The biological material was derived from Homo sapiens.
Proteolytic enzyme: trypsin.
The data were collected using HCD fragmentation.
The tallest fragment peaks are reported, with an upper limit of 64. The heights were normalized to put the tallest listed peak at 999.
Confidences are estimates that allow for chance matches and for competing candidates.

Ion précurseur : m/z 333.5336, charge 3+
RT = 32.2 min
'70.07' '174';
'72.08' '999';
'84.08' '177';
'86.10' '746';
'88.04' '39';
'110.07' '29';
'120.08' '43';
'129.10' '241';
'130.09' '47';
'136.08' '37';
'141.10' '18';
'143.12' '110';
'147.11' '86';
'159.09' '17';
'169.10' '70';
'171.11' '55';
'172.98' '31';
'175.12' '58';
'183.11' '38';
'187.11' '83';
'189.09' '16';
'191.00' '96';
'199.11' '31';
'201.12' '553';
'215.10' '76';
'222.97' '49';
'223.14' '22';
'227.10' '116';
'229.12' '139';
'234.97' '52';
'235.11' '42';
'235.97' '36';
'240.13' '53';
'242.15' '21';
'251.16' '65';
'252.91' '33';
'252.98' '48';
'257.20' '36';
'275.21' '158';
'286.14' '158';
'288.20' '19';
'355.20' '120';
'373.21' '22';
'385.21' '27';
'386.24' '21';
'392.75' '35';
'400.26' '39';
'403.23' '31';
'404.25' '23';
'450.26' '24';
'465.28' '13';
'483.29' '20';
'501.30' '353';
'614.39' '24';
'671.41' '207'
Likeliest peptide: VDLGLPEKK
Confidence: 0.99
Calculated mass: 997.5808 Da; Matched intensity: 84%; Protein: Lysine-rich nucleolar protein 1 (KNOP1, Q1ED39); Location: 8-16; Protein's organism: Homo sapiens; Order not shown by the fragments: none
Marked peaks: 70.07 is Imm-P; 72.08 is Imm-V; 84.08 is Imm-K-NH3; 86.10 is Imm-L/I; 88.04 is Imm-D; 129.10 is y1-H2O; 130.09 is y1-NH3; 143.12 is int LG-CO; 147.11 is y1; 171.11 is int LG; 187.11 is a2; 199.11 is int PE-CO; 201.12 is int DL-CO; 215.10 is b2; 227.10 is int PE; 229.12 is int DL; 242.15 is y4-H2O++; 251.16 is y4++; 257.20 is y2-H2O; 275.21 is y2; 286.14 is int DLG; 355.20 is int PEK; 385.21 is b4; 386.24 is y3-H2O; 392.75 is y7++; 404.25 is y3; 450.26 is y8++; 483.29 is y4-H2O; 501.30 is y4; 614.39 is y5; 671.41 is y6